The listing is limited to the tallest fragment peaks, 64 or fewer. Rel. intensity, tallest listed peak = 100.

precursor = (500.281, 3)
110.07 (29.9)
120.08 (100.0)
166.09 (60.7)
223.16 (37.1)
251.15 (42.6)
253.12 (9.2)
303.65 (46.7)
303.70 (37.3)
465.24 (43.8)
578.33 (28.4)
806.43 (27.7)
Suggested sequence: HLVDLLDKIAQSF (prob. 99%)
Modifications: none | Molecular formula: C69H111N17O20 | Calculated mass: 1497.8191 Da | Matched intensity: 82% | Backbone bonds with an ion: 6 of 12 | Species: Streptococcus mutans
Matched peaks: 110.07 [imm H], 120.08 [imm F], 166.09 [y1], 223.16 [a2], 251.15 [b2], 253.12 [y2], 465.24 [b4], 578.33 [b5], 806.43 [b7]

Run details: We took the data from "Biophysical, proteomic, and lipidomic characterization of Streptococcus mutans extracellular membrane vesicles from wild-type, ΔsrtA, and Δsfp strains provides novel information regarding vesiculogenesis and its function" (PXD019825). Material from Streptococcus mutans serotype C was analysed. Sample conditions: material: cytoplasmic membrane; medium: Terleckyj defined medium; genotype: wild type. The proteins underwent trypsin digestion. MS instrument: Q Exactive HF.